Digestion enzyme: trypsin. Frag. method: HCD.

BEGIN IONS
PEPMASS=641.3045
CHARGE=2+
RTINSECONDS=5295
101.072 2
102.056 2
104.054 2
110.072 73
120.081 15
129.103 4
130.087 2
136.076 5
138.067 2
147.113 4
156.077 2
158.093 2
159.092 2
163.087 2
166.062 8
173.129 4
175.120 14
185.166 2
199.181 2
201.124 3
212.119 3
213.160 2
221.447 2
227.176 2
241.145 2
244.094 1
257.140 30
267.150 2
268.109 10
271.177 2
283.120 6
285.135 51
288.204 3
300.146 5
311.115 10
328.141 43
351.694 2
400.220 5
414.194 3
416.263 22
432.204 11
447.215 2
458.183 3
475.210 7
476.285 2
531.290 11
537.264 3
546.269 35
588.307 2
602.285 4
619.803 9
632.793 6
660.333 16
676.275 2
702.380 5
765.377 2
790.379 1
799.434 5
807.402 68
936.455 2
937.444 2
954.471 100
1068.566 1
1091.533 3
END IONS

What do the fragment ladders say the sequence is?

In neutral form, the 2+ precursor at m/z 641.3045 has a mass of 1280.594 Da.

y series, read from the C-terminus, starting from water plus a proton (19.018):
y1 175.120: +156.102 = R
y2 288.204: +113.084 = L/I
y3 416.263: +128.059 = Q
y4 531.290: +115.027 = D
y5 660.333: +129.043 = E
y6 807.402: +147.069 = F
y7 954.471: +147.069 = F
y8 1091.533: +137.062 = H
Delta mass, final y ion to intact peptide (MH+): 190.07 = F with the terminal +43.01

For the b series, read from the N-terminus and start from a proton (1.007):
b(n) 328.141: +327.134 = an unassigned stretch
b(n) 475.210: +147.069 = F

The spectrum is assigned to [+43.0058]-FHFFEDQLR, calculated mass 1280.594 Da. The ladders do not distinguish L from I.

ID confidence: 99%
Ions assigned: immonium Q at 101.072, immonium E at 102.056, immonium H at 110.072, immonium F at 120.081, y1-NH3 at 158.093, a1 at 163.087, y1 at 175.120, internal DQ at 244.094, y4-H2O^2+ at 257.140, y2-NH3 at 271.177, internal HF at 285.135, y2 at 288.204, a2 at 300.146, b2 at 328.141, y3 at 416.263, internal HFF at 432.204, a3 at 447.215, b3 at 475.210, y4 at 531.290, y8-H2O^2+ at 537.264, y8^2+ at 546.269, precursor-NH3^2+ at 632.793, y5 at 660.333, y6-NH3 at 790.379, y6 at 807.402, y7-H2O at 936.455, y7-NH3 at 937.444, y7 at 954.471, y8 at 1091.533